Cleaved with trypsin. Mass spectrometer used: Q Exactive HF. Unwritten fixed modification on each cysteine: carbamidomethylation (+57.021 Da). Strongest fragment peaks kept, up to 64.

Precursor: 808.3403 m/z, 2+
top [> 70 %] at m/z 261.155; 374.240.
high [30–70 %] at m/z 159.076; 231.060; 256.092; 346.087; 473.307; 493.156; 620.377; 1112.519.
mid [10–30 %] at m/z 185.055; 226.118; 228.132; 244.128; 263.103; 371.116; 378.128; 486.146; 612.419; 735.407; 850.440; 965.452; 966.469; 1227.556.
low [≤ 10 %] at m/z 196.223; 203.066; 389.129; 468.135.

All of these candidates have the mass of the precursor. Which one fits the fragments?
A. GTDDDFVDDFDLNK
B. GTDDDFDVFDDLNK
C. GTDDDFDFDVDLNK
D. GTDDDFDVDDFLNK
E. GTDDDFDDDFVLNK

Option E. b and y ion matches: 7 for A, 8 for B, 8 for C, 8 for D and 11 for E.

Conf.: almost certain, 99%
Annotated peaks: 159.08: b2, 203.07: DD-CO internal, 228.13: LN internal, 231.06: DD internal, 244.13: y2-NH3, 256.09: b3-H2O, 261.16: y2, 263.10: DF internal, 346.09: DDD internal, 371.12: b4-H2O, 374.24: y3, 378.13: DDF internal, 389.13: b4, 473.31: y4, 486.15: b5-H2O, 493.16: DDDF internal, 620.38: y5, 735.41: y6, 850.44: y7, 965.45: y8, 1112.52: y9, 1227.56: y10